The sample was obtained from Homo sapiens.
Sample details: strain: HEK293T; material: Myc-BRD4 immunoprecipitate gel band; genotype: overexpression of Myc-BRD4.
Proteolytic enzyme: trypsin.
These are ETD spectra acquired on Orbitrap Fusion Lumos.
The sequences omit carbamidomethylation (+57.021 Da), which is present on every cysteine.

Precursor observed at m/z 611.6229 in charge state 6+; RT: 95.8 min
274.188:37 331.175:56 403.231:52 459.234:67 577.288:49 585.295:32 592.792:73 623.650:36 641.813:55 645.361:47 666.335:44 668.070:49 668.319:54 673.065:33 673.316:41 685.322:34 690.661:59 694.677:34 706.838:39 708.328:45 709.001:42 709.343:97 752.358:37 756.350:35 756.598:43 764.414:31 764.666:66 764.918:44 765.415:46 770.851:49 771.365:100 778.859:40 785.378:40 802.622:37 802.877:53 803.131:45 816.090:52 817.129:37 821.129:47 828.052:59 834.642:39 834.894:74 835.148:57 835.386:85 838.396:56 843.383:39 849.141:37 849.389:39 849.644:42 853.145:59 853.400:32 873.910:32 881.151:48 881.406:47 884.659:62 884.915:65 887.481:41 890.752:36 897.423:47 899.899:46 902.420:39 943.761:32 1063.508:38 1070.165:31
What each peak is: 331.175 is z3 +AEK, 459.234 is z4 +Q, 577.288 is z9^2, 641.813 is z10^2 +E, 770.851 is z12^2 +EE, 835.386 is z13^2 +E, 899.899 is z14^2 +E, 685.322 is z16^3 +RV, 709.001 is z17^3 +A, 828.052 is z20^3 +DLE, 274.188 is c2 +KQ, 403.231 is c3 +E, 645.361 is c5 +LE, 887.481 is c7 +EI, 592.792 is c9^2 +CH, 706.838 is c11^2 +DL, 771.365 is c12^2 +E, 666.335 is c16^3, 1063.508 is c17^2 +E, 709.343 is c17^3, 752.358 is c18^3 +E, 838.396 is c20^3 +EE, 943.761 is c22^3 +RC
Potential peptides:
1) KQELEEICHDLEARVEEEEERCQHLQAEK [secure]
PTMs: only the fixed ones | Molecular formula: C150H242N46O57S2 | Precursor mass error: +1.2 ppm | Matched intensity: 40% | Bond coverage: 17 of 28 | Neutral mass: 3663.694 Da